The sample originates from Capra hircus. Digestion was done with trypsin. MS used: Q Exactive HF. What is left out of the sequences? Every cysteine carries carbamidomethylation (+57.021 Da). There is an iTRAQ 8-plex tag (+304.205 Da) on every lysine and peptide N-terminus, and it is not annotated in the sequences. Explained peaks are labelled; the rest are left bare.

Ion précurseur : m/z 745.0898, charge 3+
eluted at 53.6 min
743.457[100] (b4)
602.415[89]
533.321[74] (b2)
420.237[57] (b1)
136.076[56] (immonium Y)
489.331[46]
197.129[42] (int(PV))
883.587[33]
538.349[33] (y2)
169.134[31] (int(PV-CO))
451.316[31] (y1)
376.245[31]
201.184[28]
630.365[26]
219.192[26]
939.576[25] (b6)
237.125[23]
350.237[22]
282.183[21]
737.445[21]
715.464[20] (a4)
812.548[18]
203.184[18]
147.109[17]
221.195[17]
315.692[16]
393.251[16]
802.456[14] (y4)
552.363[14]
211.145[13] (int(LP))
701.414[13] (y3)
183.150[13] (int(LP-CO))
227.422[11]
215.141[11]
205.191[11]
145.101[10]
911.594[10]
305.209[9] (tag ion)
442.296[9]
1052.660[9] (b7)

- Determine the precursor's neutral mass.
  Take the m/z, subtract 1.00728, multiply what remains by 3, and you get 2232.248 Da.

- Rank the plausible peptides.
  DLPIPVITYDTYSK
Reliability: near certain, 99%
Close rivals: n/a

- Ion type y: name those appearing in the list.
  y1, y2, y3 and y4.